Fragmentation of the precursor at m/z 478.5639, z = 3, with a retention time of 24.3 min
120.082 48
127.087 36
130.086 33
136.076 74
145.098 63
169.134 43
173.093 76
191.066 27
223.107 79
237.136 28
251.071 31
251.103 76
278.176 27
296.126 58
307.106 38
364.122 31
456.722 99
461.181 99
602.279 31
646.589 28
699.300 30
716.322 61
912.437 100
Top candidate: ATSYVPVNC(+57.02)GHTK
Match confidence: 90%
Calculated monoisotopic mass: 1432.6769 Da
Error: -4.9 ppm
Matched intensity: 59%
Backbone bonds with an ion: 4 of 12
From protein: 1-alkyl-2-acetylglycerophosphocholine esterase (AO090012000372, Q2UD03)
Protein positions: 76-88
Organism: Aspergillus oryzae
Precursor neutral mass: 1432.670 Da
Order not shown by the fragments: A1-T2, S3-V5, P6-V7, C9-K13
Fragment annotation: 130.086 (y1-NH3+) | 136.076 (immonium Y) | 145.098 (a2+) | 173.093 (b2+) | 223.107 (internal SY-CO) | 251.103 (internal SY) | 456.722 (y8++) | 602.279 (y5+) | 699.300 (y6-NH3+) | 716.322 (y6+) | 912.437 (y8+)

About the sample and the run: Organisms in this study: Lathyrus oleraceus and Aspergillus oryzae RIB40. Sample conditions: material: aqueous extract of colonized pea; time: 7 days; medium: whole yellow pea (solid-state fermentation). Digested with trypsin. Source instrument: Orbitrap Exploris 480.